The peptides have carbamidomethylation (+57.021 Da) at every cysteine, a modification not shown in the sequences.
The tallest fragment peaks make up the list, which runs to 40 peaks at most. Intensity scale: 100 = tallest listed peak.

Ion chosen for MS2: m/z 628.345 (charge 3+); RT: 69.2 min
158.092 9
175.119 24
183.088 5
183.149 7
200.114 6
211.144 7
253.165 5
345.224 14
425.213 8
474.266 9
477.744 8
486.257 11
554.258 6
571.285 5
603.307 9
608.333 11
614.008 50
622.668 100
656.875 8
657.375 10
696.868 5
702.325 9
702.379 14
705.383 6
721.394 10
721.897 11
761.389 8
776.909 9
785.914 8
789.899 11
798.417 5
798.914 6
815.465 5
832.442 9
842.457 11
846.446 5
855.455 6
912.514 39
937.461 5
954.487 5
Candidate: [+43.0058]-RLEEMLRPLVEEGLR
Chance of being right: 0.99
Modifications: carbamylation on the N-terminus
Monoisotopic mass: 1882.0095 Da
Intensity explained: 82%
Cleavages seen: 13 of 14
Protein's organism: Homo sapiens
Assignments: 175.12 y1; 345.22 y3; 474.27 y4; 603.31 y5; 702.38 y6; 815.47 y7; 912.51 y8; 656.88 y11++; 721.39 y12++; 785.91 y13++; 842.46 y14++; 200.11 b1; 571.29 b4; 702.33 b5; 486.26 b7++; 705.38 b11++; 798.42 b13++; 158.09 y1-NH3; 776.91 y13-H2O++; 425.21 b3-NH3; 554.26 b4-NH3; 954.49 b7-NH3; 477.74 b7-NH3++; 696.87 b11-NH3++; 761.39 b12-NH3++; 789.90 b13-NH3++; 846.45 b14-NH3++; 622.67 precursor-NH3+++; 183.15 internal PL-CO; 211.14 internal PL; 657.38 y11++ isotope; 721.90 y12++ isotope; 798.91 b13++ isotope

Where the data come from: In terms of species, the sample is from Homo sapiens. Sample conditions: clinical group: histologically normal; time: adult; material: monocytes; extract: basic reversed-phase peptide fractionation; method: basic reversed-phase fractionation, LTQ Orbitrap Elite; fraction: 04. Peptides were produced with trypsin as the protease. Fragmented using HCD.